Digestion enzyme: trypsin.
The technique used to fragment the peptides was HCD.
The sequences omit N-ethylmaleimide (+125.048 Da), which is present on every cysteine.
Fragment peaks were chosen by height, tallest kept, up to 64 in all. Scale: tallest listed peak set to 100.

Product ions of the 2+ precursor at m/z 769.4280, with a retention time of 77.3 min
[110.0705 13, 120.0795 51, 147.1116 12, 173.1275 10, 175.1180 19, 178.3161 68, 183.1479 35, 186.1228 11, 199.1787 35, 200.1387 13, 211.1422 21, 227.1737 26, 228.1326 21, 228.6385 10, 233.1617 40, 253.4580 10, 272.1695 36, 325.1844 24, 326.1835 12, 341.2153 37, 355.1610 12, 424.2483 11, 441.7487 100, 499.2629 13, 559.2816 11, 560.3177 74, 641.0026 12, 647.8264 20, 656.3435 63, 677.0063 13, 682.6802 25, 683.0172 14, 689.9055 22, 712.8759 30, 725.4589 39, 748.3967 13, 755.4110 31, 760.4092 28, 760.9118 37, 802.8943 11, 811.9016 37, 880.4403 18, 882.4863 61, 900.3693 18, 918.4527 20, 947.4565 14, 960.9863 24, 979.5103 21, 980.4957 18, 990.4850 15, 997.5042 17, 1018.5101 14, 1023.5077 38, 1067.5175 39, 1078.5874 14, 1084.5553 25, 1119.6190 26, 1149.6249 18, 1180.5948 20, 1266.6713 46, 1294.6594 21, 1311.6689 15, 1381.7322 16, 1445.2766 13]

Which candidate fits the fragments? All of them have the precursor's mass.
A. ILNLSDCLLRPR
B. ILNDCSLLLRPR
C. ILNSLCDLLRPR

A, peptide ILNLSDCLLRPR.

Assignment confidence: confident
Assignments: y1 (175.1180), a2 (199.1787), int. LN-CO (200.1387), b2 (227.1737), int. LN (228.1326), y2 (272.1695), b3 (341.2153), y6(2+) (441.7487), y7(2+) (499.2629), y10-NH3(2+) (647.8264), y10(2+) (656.3435), y11(2+) (712.8759), parent-H2O(2+) (760.4092), parent-NH3(2+) (760.9118), y6 (882.4863), y7-H2O (979.5103), y7-NH3 (980.4957), b8 (997.5042), y8-NH3 (1067.5175), y8 (1084.5553), y9-NH3 (1180.5948), b10 (1266.6713), y10-NH3 (1294.6594), y10 (1311.6689)